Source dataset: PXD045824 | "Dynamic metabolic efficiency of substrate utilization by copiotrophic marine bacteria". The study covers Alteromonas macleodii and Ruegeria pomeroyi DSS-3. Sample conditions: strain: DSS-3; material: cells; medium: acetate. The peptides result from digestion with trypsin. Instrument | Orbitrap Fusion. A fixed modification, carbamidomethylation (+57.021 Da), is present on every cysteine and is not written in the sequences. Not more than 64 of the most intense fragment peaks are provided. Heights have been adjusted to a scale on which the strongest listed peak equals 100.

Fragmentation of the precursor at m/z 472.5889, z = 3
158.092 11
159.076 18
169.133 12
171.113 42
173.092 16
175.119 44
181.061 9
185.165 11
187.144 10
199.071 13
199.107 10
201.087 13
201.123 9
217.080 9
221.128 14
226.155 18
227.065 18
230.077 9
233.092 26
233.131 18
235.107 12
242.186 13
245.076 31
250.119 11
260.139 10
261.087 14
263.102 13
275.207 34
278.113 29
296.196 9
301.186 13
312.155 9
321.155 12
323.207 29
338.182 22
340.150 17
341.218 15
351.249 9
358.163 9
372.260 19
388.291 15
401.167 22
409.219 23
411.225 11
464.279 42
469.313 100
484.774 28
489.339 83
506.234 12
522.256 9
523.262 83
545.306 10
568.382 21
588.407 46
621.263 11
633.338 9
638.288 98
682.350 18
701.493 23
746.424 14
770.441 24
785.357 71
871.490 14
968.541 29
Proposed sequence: AVYNPTSDVPPKK
Match probability: 99%
PTMs: none | Molecular formula: C64H102N16O20 | Error: -0.5 ppm | Bond coverage: 8 of 12 | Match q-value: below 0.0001 | Protein: Aspartate-semialdehyde dehydrogenase (asd, Q5LM52) | Location: 176-188 | Species: Ruegeria pomeroyi | Observed mass: 1414.745 Da
Interpreted peaks: 171.113: b2, 275.207: y2, 312.155: internal DVP, 323.207: internal PPK, 372.260: y3, 401.167: internal PTSD, 469.313: y4, 484.774: y9++, 568.382: y5, 770.441: y7, 871.490: y8, 968.541: y9
Probably co-isolated: GTFDNAYR/2 at m/z 472.22, with 159.076: b2, 175.119: y1, 338.182: y2, 409.219: y3, 523.262: y4, 638.288: y5, 785.357: y6